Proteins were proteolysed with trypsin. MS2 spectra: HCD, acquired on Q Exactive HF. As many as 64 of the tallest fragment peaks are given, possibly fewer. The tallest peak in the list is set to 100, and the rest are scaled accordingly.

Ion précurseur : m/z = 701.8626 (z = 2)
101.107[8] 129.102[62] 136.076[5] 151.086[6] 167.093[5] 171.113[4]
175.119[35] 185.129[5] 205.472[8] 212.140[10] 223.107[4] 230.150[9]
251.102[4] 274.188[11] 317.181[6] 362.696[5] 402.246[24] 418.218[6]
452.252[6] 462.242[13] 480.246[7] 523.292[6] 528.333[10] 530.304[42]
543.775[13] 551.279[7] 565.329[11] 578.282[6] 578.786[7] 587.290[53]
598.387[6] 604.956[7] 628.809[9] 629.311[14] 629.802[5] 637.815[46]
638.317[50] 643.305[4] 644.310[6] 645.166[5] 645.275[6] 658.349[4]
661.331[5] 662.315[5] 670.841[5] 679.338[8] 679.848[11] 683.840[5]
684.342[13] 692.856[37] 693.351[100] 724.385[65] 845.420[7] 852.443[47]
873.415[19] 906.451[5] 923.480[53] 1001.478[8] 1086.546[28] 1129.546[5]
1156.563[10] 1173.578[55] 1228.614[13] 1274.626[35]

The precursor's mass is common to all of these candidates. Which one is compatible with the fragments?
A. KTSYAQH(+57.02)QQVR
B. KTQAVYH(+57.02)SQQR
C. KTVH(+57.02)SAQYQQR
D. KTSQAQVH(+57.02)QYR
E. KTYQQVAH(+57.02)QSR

KTSYAQH(+57.02)QQVR, candidate A. The b and y ion matches total 24 for A, 7 for B, 8 for C, 10 for D and 7 for E.

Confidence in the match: highly likely
Interpreted peaks: 693.351 (precursor-NH3++); 724.385 (y(5)); 1173.578 (y(9)); 587.290 (y(9)++); 923.480 (y(7)); 638.317 (y(10)++ M+1); 852.443 (y(6)); 637.815 (y(10)++); 530.304 (y(4)); 692.856 (precursor-H2O++); 1274.626 (y(10)); 175.119 (y(1)); 1086.546 (y(8)); 402.246 (y(3)); 873.415 (b(7)); 1228.614 (b(10)); 462.242 (y(7)++); 543.775 (y(8)++); 274.188 (y(2)); 212.140 (b(2)-H2O); 230.150 (b(2)); 628.809 (y(10)-H2O++); 1001.478 (b(8)); 679.338 (b(6)); 101.107 (a(1)); 551.279 (b(5)); 578.786 (y(9)-H2O++ M+1); 480.246 (b(4)); 578.282 (y(9)-H2O++); 452.252 (a(4)); 317.181 (b(3)); 362.696 (y(5)++); 662.315 (b(6)-NH3); 906.451 (y(7)-NH3); 136.076 (imm(Y)); 661.331 (b(6)-H2O); 1129.546 (b(9)); 223.107 (internal SY-CO); 251.102 (internal SY)